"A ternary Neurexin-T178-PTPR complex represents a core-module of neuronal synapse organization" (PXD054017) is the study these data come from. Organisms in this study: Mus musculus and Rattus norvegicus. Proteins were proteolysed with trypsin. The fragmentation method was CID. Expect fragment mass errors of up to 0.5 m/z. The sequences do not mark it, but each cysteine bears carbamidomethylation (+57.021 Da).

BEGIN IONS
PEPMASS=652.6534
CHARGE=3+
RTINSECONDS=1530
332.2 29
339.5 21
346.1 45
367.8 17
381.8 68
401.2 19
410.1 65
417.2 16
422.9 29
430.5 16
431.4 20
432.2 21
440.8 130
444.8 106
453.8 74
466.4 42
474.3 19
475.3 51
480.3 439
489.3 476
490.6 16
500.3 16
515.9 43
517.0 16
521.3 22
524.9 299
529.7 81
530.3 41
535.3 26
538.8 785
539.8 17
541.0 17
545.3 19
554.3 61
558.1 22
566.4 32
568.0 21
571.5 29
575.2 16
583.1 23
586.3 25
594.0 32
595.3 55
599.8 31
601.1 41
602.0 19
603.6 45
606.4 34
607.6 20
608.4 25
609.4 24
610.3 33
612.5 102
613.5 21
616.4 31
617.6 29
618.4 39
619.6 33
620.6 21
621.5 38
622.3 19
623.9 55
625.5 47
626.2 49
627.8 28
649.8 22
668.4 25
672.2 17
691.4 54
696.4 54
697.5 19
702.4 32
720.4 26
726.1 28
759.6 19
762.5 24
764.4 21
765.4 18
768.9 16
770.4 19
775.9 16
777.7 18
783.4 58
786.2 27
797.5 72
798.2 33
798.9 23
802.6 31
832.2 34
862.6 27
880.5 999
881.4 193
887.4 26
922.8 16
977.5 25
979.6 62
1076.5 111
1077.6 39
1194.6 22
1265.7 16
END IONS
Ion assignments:
mz,ion
880.5,y8+
538.8,b10++
489.3,b9++
480.3,b9-H2O++
881.4,y8+ isotope
440.8,y8++
1076.5,b10+
444.8,b8-H2O++
529.7,b10-H2O++
979.6,y9+
554.3,b4+
783.4,y7+
595.3,y5+
696.4,y6+
691.4,b5+
1077.6,b10+ isotope
977.5,b9+
1194.6,y12+
432.2,y4+
697.5,y6+ isotope
First choice: MREHHAGSAVPSTYAVSR (confidence 0.99)
Mods: none; Calculated monoisotopic mass: 1954.9432 Da; Explained intensity: 59%; Taxon: Mus musculus; Precursor neutral mass: 1954.938 Da; Residues whose order the peaks leave open: M1-H4, G7-A9, A15-R18